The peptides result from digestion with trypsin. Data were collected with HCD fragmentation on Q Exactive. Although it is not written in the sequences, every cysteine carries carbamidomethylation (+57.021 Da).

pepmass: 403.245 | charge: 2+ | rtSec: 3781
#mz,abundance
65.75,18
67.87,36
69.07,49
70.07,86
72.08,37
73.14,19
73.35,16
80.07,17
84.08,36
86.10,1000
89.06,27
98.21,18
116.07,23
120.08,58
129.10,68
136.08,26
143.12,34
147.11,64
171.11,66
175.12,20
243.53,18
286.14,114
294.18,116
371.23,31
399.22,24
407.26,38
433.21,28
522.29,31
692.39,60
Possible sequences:
1. IGIDLFK [99%]
Molecular formula: C39H64N8O10
Theoretical neutral mass: 804.4745 Da
Backbone bonds with an ion: 6 of 6
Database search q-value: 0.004
Neutral mass: 804.475 Da
Explained peaks:
ion	m/z
immonium L/I	86.10
y2	294.18
int GID	286.14
y1-H2O	129.10
b2	171.11
y1	147.11
y6	692.39
immonium F	120.08
y3	407.26
immonium K-NH3	84.08
a2	143.12
a4	371.23
y4	522.29
b4	399.22